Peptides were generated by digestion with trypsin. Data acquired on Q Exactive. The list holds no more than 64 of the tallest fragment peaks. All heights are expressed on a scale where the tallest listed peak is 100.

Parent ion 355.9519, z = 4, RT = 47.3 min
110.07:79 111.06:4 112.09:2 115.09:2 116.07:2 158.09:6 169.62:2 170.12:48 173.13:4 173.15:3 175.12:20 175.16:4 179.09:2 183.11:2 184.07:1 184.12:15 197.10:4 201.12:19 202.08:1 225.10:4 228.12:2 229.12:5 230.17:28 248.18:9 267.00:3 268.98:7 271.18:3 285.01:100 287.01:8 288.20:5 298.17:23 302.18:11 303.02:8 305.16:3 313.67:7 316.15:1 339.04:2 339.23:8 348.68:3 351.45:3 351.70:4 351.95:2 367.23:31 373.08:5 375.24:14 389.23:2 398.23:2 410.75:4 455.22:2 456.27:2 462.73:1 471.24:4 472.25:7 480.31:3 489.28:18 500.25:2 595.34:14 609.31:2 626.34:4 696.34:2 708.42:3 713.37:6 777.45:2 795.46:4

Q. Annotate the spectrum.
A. 175.12 y1 +R | 288.20 y2 +L | 375.24 y3 +S | 489.28 y4 +N | 626.34 y5 +H | 313.67 y5++ | 713.37 y6 +S | 471.24 y8++ +DL | 367.23 b1 +[TMT6plex]-H | 184.12 b1++ | 480.31 b2 +L | 595.34 b3 +D | 298.17 b3++ | 708.42 b4 +L | 795.46 b5 +S | 398.23 b5++ | 158.09 y1-NH3 | 271.18 y2-NH3 | 472.25 y4-NH3 | 609.31 y5-NH3 | 305.16 y5-NH3++ | 696.34 y6-NH3 | 348.68 y6-NH3++ | 462.73 y8-NH3++ | 777.45 b5-H2O | 389.23 b5-H2O++ | 339.23 a1 | 351.45 precursor-H2O++++ | 351.70 precursor-NH3++++ | 173.13 internal LS-CO | 183.11 internal LS-H2O | 184.07 internal NS-H2O | 197.10 internal SH-CO | 201.12 internal LS | 202.08 internal NS | 225.10 internal SH | 229.12 internal LD | 316.15 internal DLS | 110.07 imm(H) | 112.09 imm(R-NH3) | 230.17 tag ion | 351.95 precursor-NH3++++ isotope

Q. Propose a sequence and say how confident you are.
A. [TMT6plex]-HLDLSHNSLR
Chance of being right: 0.99

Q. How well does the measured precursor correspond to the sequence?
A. Calc. m/z 355.9519, error 0.0 ppm.